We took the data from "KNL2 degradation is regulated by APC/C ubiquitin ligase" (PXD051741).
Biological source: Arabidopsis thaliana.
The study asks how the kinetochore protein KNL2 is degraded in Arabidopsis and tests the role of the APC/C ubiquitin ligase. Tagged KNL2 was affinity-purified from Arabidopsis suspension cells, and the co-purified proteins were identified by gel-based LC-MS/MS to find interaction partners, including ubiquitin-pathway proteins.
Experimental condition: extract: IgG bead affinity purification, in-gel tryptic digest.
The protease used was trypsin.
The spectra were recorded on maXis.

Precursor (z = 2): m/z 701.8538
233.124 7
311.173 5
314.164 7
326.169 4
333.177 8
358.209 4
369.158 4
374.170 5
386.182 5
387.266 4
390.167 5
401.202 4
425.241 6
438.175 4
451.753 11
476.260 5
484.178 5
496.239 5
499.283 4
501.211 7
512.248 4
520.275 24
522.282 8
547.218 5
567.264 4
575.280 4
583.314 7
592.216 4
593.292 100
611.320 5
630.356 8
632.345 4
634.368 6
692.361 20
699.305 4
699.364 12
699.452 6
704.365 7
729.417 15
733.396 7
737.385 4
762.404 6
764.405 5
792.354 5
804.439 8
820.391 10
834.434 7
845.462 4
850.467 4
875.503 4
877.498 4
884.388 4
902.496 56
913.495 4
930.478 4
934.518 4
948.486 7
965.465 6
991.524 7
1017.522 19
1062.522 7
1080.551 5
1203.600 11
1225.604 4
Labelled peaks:
326.169: internal DPI
333.177: y3
369.158: b3-NH3
386.182: b3
390.167: internal PYE
425.241: internal DPIV
451.753: y8++
484.178: b4-NH3
496.239: y4
501.211: b4
512.248: internal WDPI
575.280: y5-H2O
593.292: y5
692.361: y6
902.496: y8
1017.522: y9
1203.600: y10
Proposed sequence: AQWDPIVPYEGK (confident)
Modified residues: none
Chemical formula: C66H95N15O19
Monoisotopic mass: 1401.6929 Da
Precursor error: +0.1 ppm
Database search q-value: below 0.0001
Observed mass: 1401.693 Da